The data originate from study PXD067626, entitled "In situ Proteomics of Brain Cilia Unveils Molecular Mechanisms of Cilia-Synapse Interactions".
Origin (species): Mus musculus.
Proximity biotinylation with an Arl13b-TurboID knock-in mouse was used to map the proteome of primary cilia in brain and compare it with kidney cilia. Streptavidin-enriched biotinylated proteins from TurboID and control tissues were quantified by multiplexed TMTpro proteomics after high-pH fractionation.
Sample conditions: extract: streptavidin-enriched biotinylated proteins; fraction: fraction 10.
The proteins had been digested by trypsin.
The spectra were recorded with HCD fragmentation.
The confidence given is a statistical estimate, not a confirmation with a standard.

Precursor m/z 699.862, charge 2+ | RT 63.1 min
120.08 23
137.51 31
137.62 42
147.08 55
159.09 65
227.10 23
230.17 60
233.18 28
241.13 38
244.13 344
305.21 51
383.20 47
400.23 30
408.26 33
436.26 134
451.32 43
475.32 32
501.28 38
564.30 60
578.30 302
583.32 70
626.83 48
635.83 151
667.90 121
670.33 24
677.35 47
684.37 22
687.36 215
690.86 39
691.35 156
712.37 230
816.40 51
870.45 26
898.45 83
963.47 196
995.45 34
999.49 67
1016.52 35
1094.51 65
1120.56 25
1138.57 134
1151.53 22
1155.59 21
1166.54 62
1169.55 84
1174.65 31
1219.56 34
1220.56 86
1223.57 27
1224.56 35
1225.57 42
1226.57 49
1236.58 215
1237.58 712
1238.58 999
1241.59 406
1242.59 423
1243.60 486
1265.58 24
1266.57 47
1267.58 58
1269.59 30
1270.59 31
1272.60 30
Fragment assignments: 120.08 (Imm-F), 147.08 (y1), 159.09 (Imm-W), 227.10 (y2-17), 244.13 (y2), 305.21 (whole tag), 383.20 (y3-17), 400.23 (y3), 408.26 (a1), 436.26 (b1), 501.28 (y4), 578.30 (b6^2), 583.32 (b2), 626.83 (b7^2), 670.33 (y5-17), 684.37 (a3), 687.36 (y5), 690.86 (precursor-18^2), 691.35 (precursor-17^2), 712.37 (b3), 816.40 (y6), 870.45 (a4), 898.45 (b4), 963.47 (y7), 999.49 (b5), 1138.57 (b6-17), 1155.59 (b6)
Putative peptide: (+304.21)-MFEWTRPQ 0.99
PTMs: a TMTpro tag on the N-terminus; Elemental formula: C58[13C]7H96N14[15N]2O16S; Calculated mass: 1397.7086 Da; Share of listed intensity explained: 35%; Bond coverage: 7 of 7; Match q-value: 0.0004; Measured neutral mass: 1397.709 Da